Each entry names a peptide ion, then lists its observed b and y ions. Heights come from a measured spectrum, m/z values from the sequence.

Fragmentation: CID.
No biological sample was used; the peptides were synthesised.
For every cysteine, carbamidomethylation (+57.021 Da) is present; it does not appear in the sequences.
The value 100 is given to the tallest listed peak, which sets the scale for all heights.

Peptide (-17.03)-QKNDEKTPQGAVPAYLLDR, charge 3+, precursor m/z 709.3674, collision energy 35
240.134	1	b2
354.177	3	b3
403.230	2	y3
424.237	22	y7 2+
469.204	4	b4
473.771	2	y8 2+
516.314	3	y4
526.754	2	b9 2+
537.801	1	y10 2+
555.265	1	b10 2+
590.783	7	b11 2+
598.247	4	b5
640.318	42	b12 2+
650.356	6	y12 2+
679.377	7	y5
700.880	2	y13 2+
726.342	4	b6
750.414	4	y6
764.928	4	y14 2+
827.389	6	b7
829.449	6	y15 2+
847.467	100	y7
886.963	2	y16 2+
943.984	4	y17 2+
946.536	5	y8
976.492	2	b18 2+
1017.573	1	y9
1052.501	1	b9
1074.594	4	y10
1180.559	2	b11
1279.628	9	b12

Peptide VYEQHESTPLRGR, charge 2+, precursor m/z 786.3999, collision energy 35
232.140	4	y2
263.139	2	b2
392.182	6	b3
393.674	2	b6 2+
487.714	4	b8 2+
520.240	2	b4
526.783	21	y9 2+
590.813	81	y10 2+
592.783	2	b10 2+
598.378	17	y5
655.334	12	y11 2+
657.299	25	b5
670.833	4	b11 2+
699.426	100	y6
736.866	31	y12 2+
873.374	10	b7
915.501	8	y8
974.421	27	b8
1184.558	4	b10
1340.659	12	b11
1397.681	12	b12

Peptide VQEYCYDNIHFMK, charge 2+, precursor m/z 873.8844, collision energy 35
278.153	13	y2
357.177	32	b3
425.222	52	y3
520.240	15	b4
534.253	2	y8 2+
562.281	78	y4
614.268	8	y9 2+
661.777	8	b10 2+
675.365	27	y5
680.271	12	b5
695.800	22	y10 2+
735.311	8	b11 2+
760.321	100	y11 2+
789.408	68	y6
800.832	8	b12 2+
824.350	33	y12 2+
843.334	10	b6
904.435	57	y7
958.361	28	b7
1067.498	80	y8
1072.404	7	b8
1185.488	40	b9
1227.529	95	y9
1322.547	62	b10
1390.592	70	y10
1469.615	32	b11
1519.634	67	y11
1600.656	20	b12

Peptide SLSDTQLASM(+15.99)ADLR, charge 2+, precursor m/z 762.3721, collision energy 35
288.155	31	b3
403.182	16	b4
474.267	21	y4
504.230	7	b5
621.302	22	y5
632.289	14	b6
662.314	15	y12 2+
708.334	100	y6
745.373	68	b7
779.372	77	y7
816.410	29	b8
892.456	39	y8
903.442	5	b9
1020.514	21	y9
1050.477	8	b10
1121.514	23	b11
1236.541	28	b12
1323.621	7	y12
1349.625	24	b13